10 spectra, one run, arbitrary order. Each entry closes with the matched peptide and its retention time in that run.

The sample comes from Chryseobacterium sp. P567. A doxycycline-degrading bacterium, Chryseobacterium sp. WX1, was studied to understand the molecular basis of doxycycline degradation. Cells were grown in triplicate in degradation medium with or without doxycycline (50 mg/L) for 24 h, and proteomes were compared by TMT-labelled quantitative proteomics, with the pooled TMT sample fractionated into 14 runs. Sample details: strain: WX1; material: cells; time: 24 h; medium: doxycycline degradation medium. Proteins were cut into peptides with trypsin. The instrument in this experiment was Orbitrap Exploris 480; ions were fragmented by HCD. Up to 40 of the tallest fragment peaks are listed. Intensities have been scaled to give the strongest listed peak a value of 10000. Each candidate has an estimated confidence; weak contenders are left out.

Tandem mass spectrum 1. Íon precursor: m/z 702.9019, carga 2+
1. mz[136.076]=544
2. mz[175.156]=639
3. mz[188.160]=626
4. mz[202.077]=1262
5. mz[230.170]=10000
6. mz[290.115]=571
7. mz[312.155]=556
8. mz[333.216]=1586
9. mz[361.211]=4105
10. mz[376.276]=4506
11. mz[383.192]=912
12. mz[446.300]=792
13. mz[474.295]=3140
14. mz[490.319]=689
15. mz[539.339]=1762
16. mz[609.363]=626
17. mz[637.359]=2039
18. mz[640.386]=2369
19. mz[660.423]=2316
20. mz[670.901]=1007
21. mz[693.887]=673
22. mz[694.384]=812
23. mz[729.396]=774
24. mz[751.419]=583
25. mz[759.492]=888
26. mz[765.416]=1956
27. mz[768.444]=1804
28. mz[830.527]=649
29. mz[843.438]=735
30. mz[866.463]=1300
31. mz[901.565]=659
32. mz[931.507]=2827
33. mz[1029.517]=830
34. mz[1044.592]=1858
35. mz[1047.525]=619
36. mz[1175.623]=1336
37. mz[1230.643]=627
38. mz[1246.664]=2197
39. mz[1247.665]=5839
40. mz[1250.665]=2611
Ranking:
* [TMT6plex]-MLYQTYK[TMT6plex] 0.99
Peaks accounted for: Y immonium (136.076); whole tag (230.170); a1 (333.216); b1 (361.211); y1 (376.276); a2 (446.300); b2 (474.295); y2 (539.339); a3 (609.363); b3 (637.359); y3 (640.386); prec-NH3 2+ (694.384); y4-NH3 (751.419); b4 (765.416); y4 (768.444); b5 (866.463); y5 (931.507); y6 (1044.592)
Eluted at 28.5 min

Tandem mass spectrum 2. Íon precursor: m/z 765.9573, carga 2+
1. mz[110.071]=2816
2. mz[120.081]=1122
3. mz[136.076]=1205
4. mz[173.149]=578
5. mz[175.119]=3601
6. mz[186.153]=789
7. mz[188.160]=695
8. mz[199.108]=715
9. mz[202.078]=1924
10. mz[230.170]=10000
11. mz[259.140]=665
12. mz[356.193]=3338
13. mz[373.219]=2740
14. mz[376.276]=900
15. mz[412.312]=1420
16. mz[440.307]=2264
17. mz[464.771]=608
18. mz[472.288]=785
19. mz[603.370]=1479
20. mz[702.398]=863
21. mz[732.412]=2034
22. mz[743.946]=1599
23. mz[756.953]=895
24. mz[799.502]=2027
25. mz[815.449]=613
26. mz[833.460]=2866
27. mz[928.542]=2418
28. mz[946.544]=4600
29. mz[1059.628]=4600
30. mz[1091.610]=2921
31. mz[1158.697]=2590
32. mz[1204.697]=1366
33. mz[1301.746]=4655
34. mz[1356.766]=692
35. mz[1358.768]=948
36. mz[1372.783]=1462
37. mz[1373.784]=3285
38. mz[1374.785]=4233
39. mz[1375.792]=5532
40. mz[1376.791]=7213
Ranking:
* [TMT6plex]-PLYETLLVPTR 0.99
Peaks accounted for: Y immonium (136.076); y1 (175.119); int PT (199.108); whole tag (230.170); y2-NH3 (259.140); y3-NH3 (356.193); y3 (373.219); a2 (412.312); b2 (440.307); y4 (472.288); b3 (603.370); b4 (732.412); prec-H2O 2+ (756.953); y7 (799.502); b5-H2O (815.449); b5 (833.460); y8 (928.542); b6 (946.544); b7 (1059.628); y9 (1091.610); b8 (1158.697); y10 (1204.697)
Eluted at 39.2 min

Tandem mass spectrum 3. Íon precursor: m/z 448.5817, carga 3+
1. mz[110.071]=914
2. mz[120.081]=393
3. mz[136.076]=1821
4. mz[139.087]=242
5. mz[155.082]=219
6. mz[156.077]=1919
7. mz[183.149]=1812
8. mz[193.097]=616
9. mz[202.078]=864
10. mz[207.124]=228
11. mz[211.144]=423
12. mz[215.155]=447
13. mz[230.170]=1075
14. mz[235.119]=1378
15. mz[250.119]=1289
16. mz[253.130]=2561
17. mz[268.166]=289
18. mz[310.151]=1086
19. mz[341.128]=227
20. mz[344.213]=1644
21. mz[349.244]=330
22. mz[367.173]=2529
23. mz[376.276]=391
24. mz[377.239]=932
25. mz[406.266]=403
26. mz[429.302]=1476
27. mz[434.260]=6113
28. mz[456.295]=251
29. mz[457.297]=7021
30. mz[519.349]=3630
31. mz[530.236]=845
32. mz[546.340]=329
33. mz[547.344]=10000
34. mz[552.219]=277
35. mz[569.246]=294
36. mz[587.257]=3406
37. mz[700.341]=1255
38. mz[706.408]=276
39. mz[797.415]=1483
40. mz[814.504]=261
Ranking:
* [TMT6plex]-FGIPLGYGGPH 0.99
Peaks accounted for: H immonium (110.071); F immonium (120.081); Y immonium (136.076); int GP (155.082); y1 (156.077); int IP-CO (183.149); int IP (211.144); whole tag (230.170); y2-H2O (235.119); y2 (253.130); int GIP (268.166); y3 (310.151); a1 (349.244); y4 (367.173); b1 (377.239); a2 (406.266); b2 (434.260); a3 (519.349); y5 (530.236); b3 (547.344); y6 (587.257); y7 (700.341); b6 (814.504)
Eluted at 36.8 min

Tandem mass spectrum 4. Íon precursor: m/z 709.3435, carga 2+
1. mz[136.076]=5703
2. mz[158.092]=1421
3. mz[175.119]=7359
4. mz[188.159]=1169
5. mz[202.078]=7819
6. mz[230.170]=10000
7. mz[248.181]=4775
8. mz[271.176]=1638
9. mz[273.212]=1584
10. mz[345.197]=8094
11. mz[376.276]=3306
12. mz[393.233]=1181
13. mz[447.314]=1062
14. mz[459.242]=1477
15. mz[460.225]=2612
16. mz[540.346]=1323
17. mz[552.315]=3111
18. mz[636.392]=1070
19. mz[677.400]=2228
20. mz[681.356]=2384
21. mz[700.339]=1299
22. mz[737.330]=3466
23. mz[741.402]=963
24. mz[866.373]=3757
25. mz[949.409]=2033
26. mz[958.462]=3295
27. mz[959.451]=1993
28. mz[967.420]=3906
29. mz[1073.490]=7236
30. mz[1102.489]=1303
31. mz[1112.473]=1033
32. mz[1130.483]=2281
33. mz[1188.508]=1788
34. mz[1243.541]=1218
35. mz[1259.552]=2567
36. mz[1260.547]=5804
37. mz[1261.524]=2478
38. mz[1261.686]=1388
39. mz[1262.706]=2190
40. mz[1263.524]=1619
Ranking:
* [TMT6plex]-N[Deamidated]DYNETYLR 0.99
Peaks accounted for: Y immonium (136.076); y1-NH3 (158.092); y1 (175.119); whole tag (230.170); y2-NH3 (271.176); b1 (345.197); b2 (460.225); y4 (552.315); y5 (681.356); prec-H2O 2+ (700.339); b4 (737.330); b5 (866.373); b6-H2O (949.409); y7 (958.462); b6 (967.420); y8 (1073.490); a7 (1102.489); b7-H2O (1112.473); b7 (1130.483)
Eluted at 21.3 min

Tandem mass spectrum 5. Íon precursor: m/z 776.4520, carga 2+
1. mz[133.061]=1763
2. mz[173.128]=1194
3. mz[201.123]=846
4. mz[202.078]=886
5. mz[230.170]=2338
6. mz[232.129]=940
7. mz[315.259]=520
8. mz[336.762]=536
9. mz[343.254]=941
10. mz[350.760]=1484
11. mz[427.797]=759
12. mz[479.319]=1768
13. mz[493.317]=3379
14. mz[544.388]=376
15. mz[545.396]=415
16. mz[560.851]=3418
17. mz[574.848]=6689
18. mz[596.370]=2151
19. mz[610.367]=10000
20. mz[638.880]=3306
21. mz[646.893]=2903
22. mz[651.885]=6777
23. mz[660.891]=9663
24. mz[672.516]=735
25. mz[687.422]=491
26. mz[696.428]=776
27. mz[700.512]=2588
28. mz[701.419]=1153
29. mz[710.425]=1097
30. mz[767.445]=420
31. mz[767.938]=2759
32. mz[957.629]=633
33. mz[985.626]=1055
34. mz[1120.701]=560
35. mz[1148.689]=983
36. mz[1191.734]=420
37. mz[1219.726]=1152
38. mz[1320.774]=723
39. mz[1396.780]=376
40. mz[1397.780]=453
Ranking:
* [TMT6plex]-LK[TMT6plex]PGMYATVN 0.99
Peaks accounted for: y1 (133.061); int TV-CO (173.128); int TV (201.123); whole tag (230.170); y2 (232.129); a1 (315.259); b1 (343.254); b5 2+ (493.317); b6 2+ (574.848); b7 2+ (610.367); b8-H2O 2+ (651.885); b8 2+ (660.891); a2 (672.516); b2 (700.512); b9-H2O 2+ (701.419); b9 2+ (710.425); prec-H2O 2+ (767.445); prec-NH3 2+ (767.938); a5 (957.629); b5 (985.626); a6 (1120.701); b6 (1148.689); a7 (1191.734); b7 (1219.726); b8 (1320.774)
Eluted at 28.2 min

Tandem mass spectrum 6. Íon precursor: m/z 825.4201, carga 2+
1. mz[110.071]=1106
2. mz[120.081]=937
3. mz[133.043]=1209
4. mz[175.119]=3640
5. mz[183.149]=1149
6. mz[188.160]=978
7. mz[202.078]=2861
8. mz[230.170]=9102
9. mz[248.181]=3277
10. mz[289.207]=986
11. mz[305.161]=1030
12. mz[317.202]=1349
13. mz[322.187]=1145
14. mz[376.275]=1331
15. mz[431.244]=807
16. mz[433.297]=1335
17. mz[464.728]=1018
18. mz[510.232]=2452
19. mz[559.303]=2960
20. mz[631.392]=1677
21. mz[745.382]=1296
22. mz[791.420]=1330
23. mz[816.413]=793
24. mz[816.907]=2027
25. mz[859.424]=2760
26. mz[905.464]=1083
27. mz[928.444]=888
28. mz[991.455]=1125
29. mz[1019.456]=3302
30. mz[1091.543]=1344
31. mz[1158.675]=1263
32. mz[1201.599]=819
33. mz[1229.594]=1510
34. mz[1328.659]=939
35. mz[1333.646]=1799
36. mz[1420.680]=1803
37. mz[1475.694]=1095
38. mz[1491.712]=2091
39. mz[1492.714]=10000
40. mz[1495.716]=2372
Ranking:
* [TMT6plex]-SGGQWNC[Carbamidomethyl]PIVFR 0.90
Peaks accounted for: F immonium (120.081); C(cam) immonium (133.043); y1 (175.119); whole tag (230.170); a1 (289.207); y2-NH3 (305.161); b1 (317.202); y2 (322.187); b3 (431.244); b4 (559.303); y5 (631.392); b5 (745.382); y6 (791.420); prec-H2O 2+ (816.413); prec-NH3 2+ (816.907); b6 (859.424); y7 (905.464); a7 (991.455); b7 (1019.456); y8 (1091.543); a9 (1201.599); b9 (1229.594); b10 (1328.659); y11 (1333.646)
Eluted at 32.7 min

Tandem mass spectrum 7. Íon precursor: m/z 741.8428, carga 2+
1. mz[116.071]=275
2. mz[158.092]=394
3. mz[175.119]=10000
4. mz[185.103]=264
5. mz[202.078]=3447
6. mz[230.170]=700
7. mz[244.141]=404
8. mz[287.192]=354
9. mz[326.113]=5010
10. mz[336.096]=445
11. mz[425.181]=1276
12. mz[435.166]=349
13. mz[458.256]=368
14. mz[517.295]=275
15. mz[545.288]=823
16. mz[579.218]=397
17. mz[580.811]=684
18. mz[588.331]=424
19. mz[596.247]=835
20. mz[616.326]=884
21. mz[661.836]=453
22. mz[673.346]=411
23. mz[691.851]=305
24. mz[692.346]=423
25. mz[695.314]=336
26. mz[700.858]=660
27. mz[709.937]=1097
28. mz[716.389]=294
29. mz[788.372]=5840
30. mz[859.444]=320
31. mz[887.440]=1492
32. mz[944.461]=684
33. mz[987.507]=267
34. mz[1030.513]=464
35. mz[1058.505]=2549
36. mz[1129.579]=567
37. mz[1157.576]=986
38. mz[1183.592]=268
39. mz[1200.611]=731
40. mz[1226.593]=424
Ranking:
* [TMT6plex]-GGGGSAGDVGNVC[Trioxidation]R 0.90
Peaks accounted for: y1-NH3 (158.092); y1 (175.119); whole tag (230.170); b1 (287.192); y2 (326.113); y3 (425.181); b4 (458.256); a5 (517.295); b5 (545.288); y5-NH3 (579.218); a6 (588.331); y5 (596.247); b6 (616.326); b7 (673.346); y6 (695.314); b8 (788.372); a9 (859.444); b9 (887.440); b10 (944.461); a11 (1030.513); b11 (1058.505); a12 (1129.579); b12 (1157.576)
Eluted at 12.4 min

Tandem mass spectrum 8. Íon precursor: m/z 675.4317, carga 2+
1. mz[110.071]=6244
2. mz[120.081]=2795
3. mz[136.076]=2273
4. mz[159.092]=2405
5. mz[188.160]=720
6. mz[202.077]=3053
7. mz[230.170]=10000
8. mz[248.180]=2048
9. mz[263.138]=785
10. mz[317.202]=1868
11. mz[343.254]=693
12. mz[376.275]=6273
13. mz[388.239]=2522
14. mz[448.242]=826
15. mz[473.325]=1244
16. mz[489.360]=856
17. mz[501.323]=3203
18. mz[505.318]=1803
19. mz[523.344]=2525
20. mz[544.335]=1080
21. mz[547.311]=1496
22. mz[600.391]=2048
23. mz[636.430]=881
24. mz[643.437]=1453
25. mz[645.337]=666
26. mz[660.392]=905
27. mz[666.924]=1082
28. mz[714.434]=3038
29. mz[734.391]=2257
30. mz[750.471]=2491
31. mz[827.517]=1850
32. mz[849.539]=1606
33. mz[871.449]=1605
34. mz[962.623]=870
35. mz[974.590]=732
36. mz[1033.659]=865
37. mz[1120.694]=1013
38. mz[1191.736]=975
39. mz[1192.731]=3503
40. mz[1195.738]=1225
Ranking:
* [TMT6plex]-SALVNIFK[TMT6plex] 0.99
Peaks accounted for: F immonium (120.081); whole tag (230.170); b1 (317.202); y1 (376.275); b2 (388.239); a3 (473.325); b3 (501.323); y2 (523.344); b4 (600.391); y3 (636.430); prec-NH3 2+ (666.924); b5 (714.434); y4 (750.471); b6 (827.517); y5 (849.539); y6 (962.623); b7 (974.590); y7 (1033.659)
Eluted at 38.7 min

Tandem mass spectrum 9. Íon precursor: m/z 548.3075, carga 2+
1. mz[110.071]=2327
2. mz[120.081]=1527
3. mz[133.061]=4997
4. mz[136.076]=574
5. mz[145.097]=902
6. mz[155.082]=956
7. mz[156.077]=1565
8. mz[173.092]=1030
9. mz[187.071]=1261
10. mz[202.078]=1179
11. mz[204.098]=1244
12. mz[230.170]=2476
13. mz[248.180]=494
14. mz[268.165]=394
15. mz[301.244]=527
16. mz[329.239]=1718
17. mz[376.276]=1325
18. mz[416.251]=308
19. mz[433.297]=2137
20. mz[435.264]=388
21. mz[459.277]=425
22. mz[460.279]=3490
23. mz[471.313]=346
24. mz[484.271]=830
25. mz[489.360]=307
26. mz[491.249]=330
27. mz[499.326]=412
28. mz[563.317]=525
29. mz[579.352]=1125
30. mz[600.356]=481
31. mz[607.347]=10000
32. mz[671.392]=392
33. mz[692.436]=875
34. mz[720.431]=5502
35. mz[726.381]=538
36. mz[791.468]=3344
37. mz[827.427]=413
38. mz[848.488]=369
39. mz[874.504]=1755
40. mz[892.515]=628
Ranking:
* [TMT6plex]-VMFIATAN 0.99
Peaks accounted for: F immonium (120.081); y1 (133.061); int AT-CO (145.097); int AT-H2O (155.082); int AT (173.092); y2-NH3 (187.071); y2 (204.098); whole tag (230.170); a1 (301.244); b1 (329.239); b2 (460.279); a3 (579.352); b3 (607.347); a4 (692.436); b4 (720.431); b5 (791.468); b6-H2O (874.504); b6 (892.515)
Eluted at 36.7 min

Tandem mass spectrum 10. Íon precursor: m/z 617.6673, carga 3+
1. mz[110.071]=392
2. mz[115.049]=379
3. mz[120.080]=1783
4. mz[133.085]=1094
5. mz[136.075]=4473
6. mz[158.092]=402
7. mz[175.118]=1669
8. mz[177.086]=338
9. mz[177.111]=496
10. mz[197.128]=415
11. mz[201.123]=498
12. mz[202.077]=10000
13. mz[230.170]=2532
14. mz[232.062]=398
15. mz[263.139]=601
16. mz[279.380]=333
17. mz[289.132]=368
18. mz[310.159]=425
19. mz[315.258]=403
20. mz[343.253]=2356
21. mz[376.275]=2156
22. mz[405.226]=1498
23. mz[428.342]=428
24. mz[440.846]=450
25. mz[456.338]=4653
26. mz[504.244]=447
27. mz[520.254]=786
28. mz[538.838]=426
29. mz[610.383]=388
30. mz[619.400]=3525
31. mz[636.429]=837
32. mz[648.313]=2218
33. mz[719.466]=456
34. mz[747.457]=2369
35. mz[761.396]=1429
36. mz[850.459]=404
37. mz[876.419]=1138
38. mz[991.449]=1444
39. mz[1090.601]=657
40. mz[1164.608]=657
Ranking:
* [TMT6plex]-IIYQIDDIQDVMR 0.99
Peaks accounted for: Y immonium (136.075); y1-NH3 (158.092); y1 (175.118); whole tag (230.170); y2-NH3 (289.132); a1 (315.258); b1 (343.253); y3 (405.226); a2 (428.342); b2 (456.338); y4 (520.254); b3 (619.400); y5 (648.313); a4 (719.466); b4 (747.457); y6 (761.396); y7 (876.419); y8 (991.449); b7 (1090.601)
Eluted at 42.9 min